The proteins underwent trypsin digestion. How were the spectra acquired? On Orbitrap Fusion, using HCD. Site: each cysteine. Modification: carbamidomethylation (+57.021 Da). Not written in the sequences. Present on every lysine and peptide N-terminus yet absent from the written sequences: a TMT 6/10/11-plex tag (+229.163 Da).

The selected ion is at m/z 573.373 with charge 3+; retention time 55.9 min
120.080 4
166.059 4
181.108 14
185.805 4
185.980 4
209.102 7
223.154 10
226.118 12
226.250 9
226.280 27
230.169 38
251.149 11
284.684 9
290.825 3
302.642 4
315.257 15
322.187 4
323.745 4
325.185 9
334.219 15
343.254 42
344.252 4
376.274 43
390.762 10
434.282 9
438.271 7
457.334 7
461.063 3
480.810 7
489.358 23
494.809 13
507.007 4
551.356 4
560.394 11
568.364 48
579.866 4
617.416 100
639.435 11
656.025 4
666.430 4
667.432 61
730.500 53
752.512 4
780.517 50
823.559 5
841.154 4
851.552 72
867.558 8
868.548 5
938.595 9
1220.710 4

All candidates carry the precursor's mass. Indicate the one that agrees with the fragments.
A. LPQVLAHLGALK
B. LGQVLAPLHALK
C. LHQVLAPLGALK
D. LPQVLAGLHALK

A; LPQVLAHLGALK.

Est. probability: 0.99
Peaks accounted for:
y1	376.274
y2	489.358
y3	560.394
y4	617.416
y5	730.500
y6	867.558
y6^2	434.282
y7	938.595
b1	343.254
b3	568.364
b4	667.432
b5	780.517
b6	851.552
b7^2	494.809
b8^2	551.356
b9^2	579.866
a1	315.257
a4	639.435
a6	823.559
int. AH-CO	181.108
int. AH	209.102
int. HL-CO	223.154
int. PQ	226.118
int. HL	251.149
int. LAH	322.187
int. PQV	325.185
int. PQVL	438.271
whole tag	230.169